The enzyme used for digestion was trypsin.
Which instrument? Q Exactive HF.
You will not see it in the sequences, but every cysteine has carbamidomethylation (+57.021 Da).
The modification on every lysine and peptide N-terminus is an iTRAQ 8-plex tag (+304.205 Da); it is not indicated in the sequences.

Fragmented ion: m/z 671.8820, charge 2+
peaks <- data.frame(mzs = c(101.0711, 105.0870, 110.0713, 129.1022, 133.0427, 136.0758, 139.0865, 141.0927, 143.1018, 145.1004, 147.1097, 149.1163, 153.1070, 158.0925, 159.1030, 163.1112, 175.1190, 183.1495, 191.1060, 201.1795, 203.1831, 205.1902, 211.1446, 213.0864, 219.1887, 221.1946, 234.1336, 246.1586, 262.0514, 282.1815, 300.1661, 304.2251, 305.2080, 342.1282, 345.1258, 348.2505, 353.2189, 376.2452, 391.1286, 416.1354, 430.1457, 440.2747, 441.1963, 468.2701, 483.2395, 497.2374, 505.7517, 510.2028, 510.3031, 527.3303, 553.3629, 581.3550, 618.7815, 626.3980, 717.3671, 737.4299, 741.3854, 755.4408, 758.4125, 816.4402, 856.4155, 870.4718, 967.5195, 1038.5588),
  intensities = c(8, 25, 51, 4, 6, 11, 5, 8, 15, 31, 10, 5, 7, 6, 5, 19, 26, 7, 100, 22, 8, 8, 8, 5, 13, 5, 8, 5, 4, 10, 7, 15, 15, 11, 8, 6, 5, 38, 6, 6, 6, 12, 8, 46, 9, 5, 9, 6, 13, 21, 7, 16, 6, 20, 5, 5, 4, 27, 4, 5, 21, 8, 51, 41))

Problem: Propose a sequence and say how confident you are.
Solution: APDEVPLAAR
Assignment confidence: 99%

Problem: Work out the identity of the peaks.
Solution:
175.1190,y1
246.1586,y2
527.3303,y5
626.3980,y6
755.4408,y7
870.4718,y8
967.5195,y9
376.2452,b1
717.3671,b4
816.4402,b5
158.0925,y1-NH3
300.1661,y3-NH3
510.3031,y5-NH3
737.4299,y7-H2O
348.2505,a1
282.1815,int(PLA)
342.1282,int(PDE)
353.2189,int(PLAA)
441.1963,int(PDEV)

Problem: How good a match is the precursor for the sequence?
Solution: Since the calculated m/z is 671.8852, the error works out to -4.8 ppm.